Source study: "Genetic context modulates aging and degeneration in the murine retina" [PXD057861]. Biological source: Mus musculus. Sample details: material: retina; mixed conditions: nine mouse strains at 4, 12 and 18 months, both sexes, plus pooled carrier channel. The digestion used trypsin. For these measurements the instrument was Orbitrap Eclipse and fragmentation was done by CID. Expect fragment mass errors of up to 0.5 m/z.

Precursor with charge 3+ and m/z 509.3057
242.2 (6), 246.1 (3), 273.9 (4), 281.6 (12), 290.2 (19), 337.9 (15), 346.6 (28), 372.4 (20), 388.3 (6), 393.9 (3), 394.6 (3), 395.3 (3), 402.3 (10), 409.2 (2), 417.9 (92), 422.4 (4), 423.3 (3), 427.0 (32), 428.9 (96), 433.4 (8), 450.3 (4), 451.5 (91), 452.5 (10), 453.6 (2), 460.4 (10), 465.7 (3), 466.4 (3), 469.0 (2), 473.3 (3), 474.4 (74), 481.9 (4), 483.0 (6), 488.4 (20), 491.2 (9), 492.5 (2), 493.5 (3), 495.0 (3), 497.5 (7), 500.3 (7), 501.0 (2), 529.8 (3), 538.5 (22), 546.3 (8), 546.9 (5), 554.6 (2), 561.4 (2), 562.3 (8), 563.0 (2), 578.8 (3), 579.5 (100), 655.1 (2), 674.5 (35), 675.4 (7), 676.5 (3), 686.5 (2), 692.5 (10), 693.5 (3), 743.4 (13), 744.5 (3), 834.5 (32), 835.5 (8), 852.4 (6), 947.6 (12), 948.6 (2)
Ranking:
* (tmtpro)-QIQC(cam)LQK(tmtpro) | 0.99
Chemical formula: C54[13C]14H118N14[15N]4O18S | Source protein: cAMP-dependent protein kinase type I-alpha regulatory subunit (Prkar1a, Q9DBC7) | Position in protein: 64-70
Peak annotations: {"y2 2+": 290.2, "b3 2+ or y3-H2O 2+": 337.9, "b4 2+": 417.9, "y4 2+": 427.0, "y1": 451.5, "y1 M+1": 452.5, "b5 2+": 474.4, "y5 2+": 491.2, "b6 2+": 538.5, "b2": 546.3, "y2": 579.5, "b3": 674.5, "b3 M+1": 675.4, "y3": 692.5, "y3 M+1": 693.5, "b4": 834.5, "b4 M+1": 835.5, "b5": 947.6, "b5 M+1": 948.6}